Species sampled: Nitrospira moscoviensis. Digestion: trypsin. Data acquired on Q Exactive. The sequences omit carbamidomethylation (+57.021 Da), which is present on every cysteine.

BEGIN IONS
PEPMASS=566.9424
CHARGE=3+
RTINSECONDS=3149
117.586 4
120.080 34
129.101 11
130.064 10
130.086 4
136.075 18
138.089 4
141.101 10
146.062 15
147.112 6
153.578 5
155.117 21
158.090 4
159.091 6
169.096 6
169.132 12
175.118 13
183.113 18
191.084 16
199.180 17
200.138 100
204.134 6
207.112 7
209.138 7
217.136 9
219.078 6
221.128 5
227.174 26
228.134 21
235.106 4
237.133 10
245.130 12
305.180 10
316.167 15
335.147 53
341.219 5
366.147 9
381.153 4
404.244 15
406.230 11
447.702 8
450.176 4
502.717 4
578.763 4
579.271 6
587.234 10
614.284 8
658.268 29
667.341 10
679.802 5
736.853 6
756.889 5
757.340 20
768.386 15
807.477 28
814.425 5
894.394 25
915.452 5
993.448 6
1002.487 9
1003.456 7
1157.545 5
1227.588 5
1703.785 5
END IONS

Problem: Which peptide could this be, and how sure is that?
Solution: NILMAYVHVAHDCR (0.99)

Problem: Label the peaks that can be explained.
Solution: 136.075 -> immonium Y, 158.090 -> y1-NH3, 175.118 -> y1, 199.180 -> internal IL-CO, 200.138 -> a2, 207.112 -> internal AY-CO, 209.138 -> internal VH-CO, 217.136 -> internal LM-CO, 227.174 -> internal IL, 228.134 -> b2, 235.106 -> internal AY, 237.133 -> internal VH, 245.130 -> internal LM, 316.167 -> internal LMA, 335.147 -> y2, 341.219 -> b3, 366.147 -> internal MAY, 447.702 -> y7 2+, 450.176 -> y3, 578.763 -> y9 2+, 579.271 -> y9 2+ iso1, 587.234 -> y4, 614.284 -> y10 2+, 658.268 -> y5, 679.802 -> y11 2+, 757.340 -> y6, 894.394 -> y7, 993.448 -> y8